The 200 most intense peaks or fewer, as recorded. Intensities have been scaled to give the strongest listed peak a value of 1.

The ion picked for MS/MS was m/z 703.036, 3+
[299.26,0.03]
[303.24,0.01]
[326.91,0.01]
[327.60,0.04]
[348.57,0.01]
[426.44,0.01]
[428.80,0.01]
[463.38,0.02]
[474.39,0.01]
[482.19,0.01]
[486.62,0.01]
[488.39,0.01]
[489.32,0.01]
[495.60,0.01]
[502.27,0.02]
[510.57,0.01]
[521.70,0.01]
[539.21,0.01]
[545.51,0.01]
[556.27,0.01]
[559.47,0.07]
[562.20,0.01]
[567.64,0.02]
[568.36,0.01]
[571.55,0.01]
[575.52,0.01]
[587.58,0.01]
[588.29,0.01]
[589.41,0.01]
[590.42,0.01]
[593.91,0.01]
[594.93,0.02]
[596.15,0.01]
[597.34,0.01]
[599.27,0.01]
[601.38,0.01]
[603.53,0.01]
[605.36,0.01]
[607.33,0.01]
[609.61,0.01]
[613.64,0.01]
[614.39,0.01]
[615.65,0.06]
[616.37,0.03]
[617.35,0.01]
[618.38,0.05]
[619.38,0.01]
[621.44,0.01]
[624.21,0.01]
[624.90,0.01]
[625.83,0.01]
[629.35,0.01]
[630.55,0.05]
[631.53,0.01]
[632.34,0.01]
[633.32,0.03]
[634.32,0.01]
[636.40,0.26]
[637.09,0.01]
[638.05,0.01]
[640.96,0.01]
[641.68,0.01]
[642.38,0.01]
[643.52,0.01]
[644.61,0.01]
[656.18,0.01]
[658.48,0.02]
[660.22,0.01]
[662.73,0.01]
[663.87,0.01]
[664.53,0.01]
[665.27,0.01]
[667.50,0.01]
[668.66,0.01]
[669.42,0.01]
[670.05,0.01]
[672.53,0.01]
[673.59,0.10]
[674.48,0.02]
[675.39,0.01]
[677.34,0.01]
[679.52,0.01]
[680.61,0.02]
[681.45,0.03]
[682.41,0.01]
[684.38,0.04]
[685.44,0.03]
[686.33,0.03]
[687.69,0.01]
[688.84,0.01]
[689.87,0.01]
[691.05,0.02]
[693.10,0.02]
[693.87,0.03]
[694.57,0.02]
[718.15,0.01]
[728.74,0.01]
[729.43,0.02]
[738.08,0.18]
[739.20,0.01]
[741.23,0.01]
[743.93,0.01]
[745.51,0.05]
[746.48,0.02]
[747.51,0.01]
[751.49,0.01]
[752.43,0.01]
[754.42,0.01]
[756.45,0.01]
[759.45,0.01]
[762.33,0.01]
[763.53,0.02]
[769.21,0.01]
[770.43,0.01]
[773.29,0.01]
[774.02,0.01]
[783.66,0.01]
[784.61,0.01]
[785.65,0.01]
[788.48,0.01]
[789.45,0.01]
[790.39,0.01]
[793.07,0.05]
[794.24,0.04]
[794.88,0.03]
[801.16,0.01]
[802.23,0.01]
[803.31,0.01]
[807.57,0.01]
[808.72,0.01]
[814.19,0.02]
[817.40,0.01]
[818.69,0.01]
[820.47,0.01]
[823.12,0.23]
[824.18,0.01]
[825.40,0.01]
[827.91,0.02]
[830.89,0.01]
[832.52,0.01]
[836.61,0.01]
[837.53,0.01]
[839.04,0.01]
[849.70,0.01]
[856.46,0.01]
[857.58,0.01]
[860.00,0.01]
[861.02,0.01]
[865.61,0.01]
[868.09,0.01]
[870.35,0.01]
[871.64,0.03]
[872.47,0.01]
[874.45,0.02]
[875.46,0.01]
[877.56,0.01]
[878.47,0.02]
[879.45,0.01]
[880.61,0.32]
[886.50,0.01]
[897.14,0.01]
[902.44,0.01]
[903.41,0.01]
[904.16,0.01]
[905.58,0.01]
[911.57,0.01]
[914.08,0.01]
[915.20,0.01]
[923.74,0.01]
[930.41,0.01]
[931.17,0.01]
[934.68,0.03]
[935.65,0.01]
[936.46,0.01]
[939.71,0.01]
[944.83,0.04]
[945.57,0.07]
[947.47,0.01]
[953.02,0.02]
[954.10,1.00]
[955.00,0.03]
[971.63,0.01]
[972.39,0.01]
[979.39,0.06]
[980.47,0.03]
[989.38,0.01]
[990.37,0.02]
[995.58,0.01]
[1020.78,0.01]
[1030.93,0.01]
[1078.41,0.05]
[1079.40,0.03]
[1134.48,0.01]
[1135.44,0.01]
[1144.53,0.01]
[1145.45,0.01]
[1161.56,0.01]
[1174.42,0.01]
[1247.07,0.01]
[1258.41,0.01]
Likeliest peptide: SLFDGLEDIKDQQGSLLTK
Confidence in the match: secure, 99%
Modifications: none
Molecular formula: C92H151N23O33
Calculated mass: 2106.0845 Da
Matched intensity: 49%
Protein: Nuclear pore complex protein Nup98-Nup96 (BEMITA_LOCUS4646, A0A9P0F2D6)
Location: 626-644
Peak assignments:
y17 2+	954.10
y16 2+	880.61
y17 3+	636.40
y15 2+	823.12
y13 2+	738.08
y12 2+	673.59
y10 2+	559.47
y6	618.38
b13 2+	745.51
b6	633.32
b12 2+	681.45
y6 M+1	619.38
b6 M+1	634.32

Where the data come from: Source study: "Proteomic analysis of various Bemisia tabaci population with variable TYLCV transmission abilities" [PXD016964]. The sample material stems from Bemisia tabaci. Experimental condition: material: whole adult insects; medium: cotton seedlings. The digesting enzyme was trypsin. The measurements were made on LTQ Orbitrap Velos. MS2 resolution: low (0.5 m/z tolerance).